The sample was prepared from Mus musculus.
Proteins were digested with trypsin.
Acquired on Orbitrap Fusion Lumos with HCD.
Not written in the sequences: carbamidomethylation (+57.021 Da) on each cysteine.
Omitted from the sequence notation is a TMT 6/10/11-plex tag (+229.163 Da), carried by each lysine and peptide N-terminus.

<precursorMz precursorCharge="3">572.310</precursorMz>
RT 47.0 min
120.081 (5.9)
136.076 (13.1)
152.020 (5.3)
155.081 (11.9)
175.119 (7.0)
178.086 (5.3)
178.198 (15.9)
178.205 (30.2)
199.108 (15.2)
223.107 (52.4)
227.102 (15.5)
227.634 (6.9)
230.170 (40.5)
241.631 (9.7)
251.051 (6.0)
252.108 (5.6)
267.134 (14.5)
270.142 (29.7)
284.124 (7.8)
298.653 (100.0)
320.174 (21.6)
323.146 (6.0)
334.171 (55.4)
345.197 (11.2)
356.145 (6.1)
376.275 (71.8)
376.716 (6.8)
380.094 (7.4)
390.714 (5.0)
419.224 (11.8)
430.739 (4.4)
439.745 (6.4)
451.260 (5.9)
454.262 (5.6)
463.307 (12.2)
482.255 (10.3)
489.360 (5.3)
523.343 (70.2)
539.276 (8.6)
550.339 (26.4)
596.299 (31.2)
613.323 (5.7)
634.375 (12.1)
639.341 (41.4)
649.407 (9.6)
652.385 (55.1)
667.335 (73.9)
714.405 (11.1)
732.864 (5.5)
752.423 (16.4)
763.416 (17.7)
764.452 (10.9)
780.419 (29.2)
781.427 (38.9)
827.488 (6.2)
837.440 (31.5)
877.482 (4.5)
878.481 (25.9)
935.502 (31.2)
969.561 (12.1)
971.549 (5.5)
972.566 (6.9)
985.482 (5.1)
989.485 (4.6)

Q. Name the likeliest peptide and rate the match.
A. DHGGALGPEEFK (confidence 99%)

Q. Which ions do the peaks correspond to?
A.
y(1) +K: 376.28
y(2) +F: 523.34
y(3) +E: 652.39
y(4) +E: 781.43
y(5) +P: 878.48
y(5) 2+: 439.75
y(6) +G: 935.50
b(1) +D: 345.20
b(2) +H: 482.26
b(2) 2+: 241.63
b(3) +G: 539.28
b(3) 2+: 270.14
b(4) +G: 596.30
b(4) 2+: 298.65
b(5) +A: 667.34
b(5) 2+: 334.17
b(6) +L: 780.42
b(6) 2+: 390.71
b(7) +G: 837.44
b(7) 2+: 419.22
y(3)-H2O: 634.38
y(4)-H2O: 763.42
y(5)-H2O 2+: 430.74
a(2): 454.26
a(5): 639.34
a(6): 752.42
GP internal: 155.08
PE-CO internal: 199.11
PE internal: 227.10
HGG internal: 252.11
GPE internal: 284.12
HGGA internal: 323.15
PEE internal: 356.15
F immonium: 120.08
tag ion: 230.17

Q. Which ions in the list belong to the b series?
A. b1, b2, b3, b4, b5, b6 and b7.

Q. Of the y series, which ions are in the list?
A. y1, y2, y3, y4, y5 and y6.

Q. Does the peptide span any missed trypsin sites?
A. There are none.